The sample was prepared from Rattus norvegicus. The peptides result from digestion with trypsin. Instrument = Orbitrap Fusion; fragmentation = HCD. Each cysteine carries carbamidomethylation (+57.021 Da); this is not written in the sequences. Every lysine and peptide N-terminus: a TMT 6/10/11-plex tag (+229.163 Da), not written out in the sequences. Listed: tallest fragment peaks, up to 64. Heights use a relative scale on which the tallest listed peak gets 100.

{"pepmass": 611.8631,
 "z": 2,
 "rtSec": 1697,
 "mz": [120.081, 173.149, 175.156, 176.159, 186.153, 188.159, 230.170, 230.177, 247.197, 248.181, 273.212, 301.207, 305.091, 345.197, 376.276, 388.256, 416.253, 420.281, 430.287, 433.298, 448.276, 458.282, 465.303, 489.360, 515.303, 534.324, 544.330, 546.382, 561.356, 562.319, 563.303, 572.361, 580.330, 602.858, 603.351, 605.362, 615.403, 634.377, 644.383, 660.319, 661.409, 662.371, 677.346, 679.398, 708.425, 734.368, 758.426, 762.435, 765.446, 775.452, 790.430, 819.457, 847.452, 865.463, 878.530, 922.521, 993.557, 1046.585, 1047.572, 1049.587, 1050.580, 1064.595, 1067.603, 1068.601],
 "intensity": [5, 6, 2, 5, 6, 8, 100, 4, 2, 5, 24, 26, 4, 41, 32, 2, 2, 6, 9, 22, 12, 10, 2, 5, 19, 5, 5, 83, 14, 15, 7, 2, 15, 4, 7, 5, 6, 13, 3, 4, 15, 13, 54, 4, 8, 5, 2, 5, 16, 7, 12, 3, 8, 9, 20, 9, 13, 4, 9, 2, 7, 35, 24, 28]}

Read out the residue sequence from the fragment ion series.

Precursor: m/z 611.8631; charge: 2+; neutral mass: 1221.712 Da.

Series: y; read from: C-terminus; start: water plus a proton (19.018):
y1 376.276: +357.258 = K(+229.16)
y2 433.298: +57.022 = G
y3 561.356: +128.058 = Q
y4 708.425: +147.069 = F
y5 765.446: +57.021 = G
y6 878.530: +113.084 = L/I
Delta (MH+ - last y): 344.19 = D with the terminal +229.16

b fragments, read from the N-terminus, starting with one proton (1.007):
b1 345.197: +344.190 = D with the terminal +229.16
b2 458.282: +113.085 = L/I
b3 515.303: +57.021 = G
b4 662.371: +147.068 = F
b5 790.430: +128.059 = Q
b6 847.452: +57.022 = G
The last b ion falls 357.26 short of MH+ minus water, which corresponds to K(+229.16)

DLGFQGK matches; calculated mass 1221.712 Da. The mass differences alone cannot distinguish L from I.

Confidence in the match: 99%
What each peak is: 120.08 [Imm-F] | 230.17 [tag ion] | 345.20 [b1] | 376.28 [y1] | 430.29 [a2] | 433.30 [y2] | 458.28 [b2] | 515.30 [b3] | 544.33 [y3-NH3] | 561.36 [y3] | 602.86 [precursor-H2O++] | 603.35 [precursor-NH3++] | 634.38 [a4] | 662.37 [b4] | 708.43 [y4] | 762.44 [a5] | 765.45 [y5] | 790.43 [b5] | 819.46 [a6] | 847.45 [b6] | 878.53 [y6]